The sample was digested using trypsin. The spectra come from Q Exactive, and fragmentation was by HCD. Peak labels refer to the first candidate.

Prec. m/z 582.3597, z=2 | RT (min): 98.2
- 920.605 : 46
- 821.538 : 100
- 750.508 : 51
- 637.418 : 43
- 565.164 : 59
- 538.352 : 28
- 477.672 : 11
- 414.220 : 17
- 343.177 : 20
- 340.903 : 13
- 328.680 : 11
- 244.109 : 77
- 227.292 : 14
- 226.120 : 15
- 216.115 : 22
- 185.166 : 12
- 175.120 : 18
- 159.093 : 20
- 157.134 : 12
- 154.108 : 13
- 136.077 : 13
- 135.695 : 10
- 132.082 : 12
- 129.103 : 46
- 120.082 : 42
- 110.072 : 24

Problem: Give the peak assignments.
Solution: 175.12 y(1), 538.35 y(4), 637.42 y(5), 750.51 y(6), 821.54 y(7), 920.61 y(8), 244.11 b(2), 343.18 b(3), 414.22 b(4), 216.12 a(2), 110.07 immonium H, 159.09 immonium W

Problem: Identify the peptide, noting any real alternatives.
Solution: {"GWVALVLHLR": 0.99}

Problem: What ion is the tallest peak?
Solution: The peak at m/z 821.538 is y(7): the last 7 residues (ALVLHLR), charge 1+.

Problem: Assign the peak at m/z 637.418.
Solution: The peak at m/z 637.418 is assigned to y(5), which represents the last 5 residues (VLHLR), charge 1+.

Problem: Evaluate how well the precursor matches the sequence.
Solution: Theory gives m/z 582.3560; the error is then +6.3 ppm.

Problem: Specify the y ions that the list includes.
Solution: y1, y4, y5, y6, y7 and y8.